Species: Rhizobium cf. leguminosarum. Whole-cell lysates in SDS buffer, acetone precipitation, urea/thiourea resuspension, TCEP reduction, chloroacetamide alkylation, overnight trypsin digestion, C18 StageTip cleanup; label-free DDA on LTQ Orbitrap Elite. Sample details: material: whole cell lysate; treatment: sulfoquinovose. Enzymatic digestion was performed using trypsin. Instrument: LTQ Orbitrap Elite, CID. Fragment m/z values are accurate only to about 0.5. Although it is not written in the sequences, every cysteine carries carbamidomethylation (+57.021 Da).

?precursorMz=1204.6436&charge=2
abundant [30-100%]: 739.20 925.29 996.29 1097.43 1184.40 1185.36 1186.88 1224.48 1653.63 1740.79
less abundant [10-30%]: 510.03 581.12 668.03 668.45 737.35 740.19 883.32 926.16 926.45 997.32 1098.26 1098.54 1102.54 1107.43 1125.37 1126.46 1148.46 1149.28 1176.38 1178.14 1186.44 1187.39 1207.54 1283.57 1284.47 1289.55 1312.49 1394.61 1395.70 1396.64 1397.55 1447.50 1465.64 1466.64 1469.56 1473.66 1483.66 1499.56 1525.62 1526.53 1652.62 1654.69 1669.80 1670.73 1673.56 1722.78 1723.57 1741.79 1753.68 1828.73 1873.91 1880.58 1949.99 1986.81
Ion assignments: 510.03 is y_4 | 581.12 is y_5 | 668.03 is y_6 | 739.20 is y_7 | 925.29 is y_8 | 996.29 is y_9 | 1097.43 is y_10 | 1184.40 is y_11 | 1283.57 is y_12 | 1396.64 is y_13 | 1525.62 is y_14 | 1653.63 is y_15 | 883.32 is b_9 | 1125.37 is b_11 | 1224.48 is b_12 | 1483.66 is b_15 | 1669.80 is b_16 | 1740.79 is b_17 | 737.35 is b_8-H2O | 1107.43 is b_11-H2O | 1207.54 is b_12-NH3 | 1394.61 is b_14-H2O | 1395.70 is b_14-NH3 | 1465.64 is b_15-H2O | 1722.78 is b_17-H2O | 740.19 is y_7 isotope | 926.16 is y_8 isotope | 997.32 is y_9 isotope | 1098.26 is y_10 isotope | 1185.36 is y_11 isotope | 1284.47 is y_12 isotope | 1526.53 is y_14 isotope | 1654.69 is y_15 isotope | 1670.73 is b_16 isotope | 1741.79 is b_17 isotope
Best candidate: VLATGLTVQELVSTAWASASTFR (secure)
Molecular formula: C108H174N28O34 | Measured neutral mass: 2407.273 Da